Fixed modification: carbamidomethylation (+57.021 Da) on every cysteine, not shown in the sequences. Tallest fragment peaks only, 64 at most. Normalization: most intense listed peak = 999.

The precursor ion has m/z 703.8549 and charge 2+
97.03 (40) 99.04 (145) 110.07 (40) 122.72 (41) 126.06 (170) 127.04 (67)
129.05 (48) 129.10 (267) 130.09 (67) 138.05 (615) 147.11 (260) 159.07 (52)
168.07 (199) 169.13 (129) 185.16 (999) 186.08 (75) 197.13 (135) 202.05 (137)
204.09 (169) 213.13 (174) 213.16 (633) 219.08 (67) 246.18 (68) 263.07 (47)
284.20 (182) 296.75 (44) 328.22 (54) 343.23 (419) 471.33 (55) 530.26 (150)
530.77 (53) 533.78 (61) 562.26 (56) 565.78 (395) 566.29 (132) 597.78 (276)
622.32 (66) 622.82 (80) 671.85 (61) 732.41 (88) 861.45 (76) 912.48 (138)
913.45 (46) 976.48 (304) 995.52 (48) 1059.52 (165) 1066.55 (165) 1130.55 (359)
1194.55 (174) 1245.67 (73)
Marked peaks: {"y1-18": 129.10, "y1-17": 130.09, "y1": 147.11, "internal PV-28": 169.13, "a2": 185.16, "internal PV": 197.13, "b2": 213.16, "internal AM[Oxidation]": 219.08, "y2": 246.18, "internal M[Oxidation]D": 263.07, "b3": 284.20, "y3": 343.23, "y4": 471.33, "y9-64^2": 530.26, "y9^2": 562.26, "y10-64^2": 565.78, "y10^2": 597.78, "prec-64^2": 671.85, "y6": 732.41, "y7": 861.45, "y8-64": 912.48, "y8": 976.48, "y9-64": 1059.52, "y10-64": 1130.55, "y10": 1194.55}
Proposed peptide: VLAM[Oxidation]DENM[Oxidation]KPVK
Posterior probability: 99%
Modified residues: oxidation on M4 and oxidation on M8; Calculated mass: 1405.6945 Da; Precursor error: +0.5 ppm; Explained intensity: 67%; Bond coverage: 9 of 11; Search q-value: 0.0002; From protein: NTR domain-containing protein (DPMN_172131, A0A9D4E2J1); Residues: 151-162; Taxon: Dreissena polymorpha; Observed mass: 1405.695 Da

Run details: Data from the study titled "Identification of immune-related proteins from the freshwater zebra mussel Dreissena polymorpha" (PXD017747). Organism of origin: Dreissena polymorpha. Proteolysis: trypsin. Mass spectrometer used: Q Exactive HF.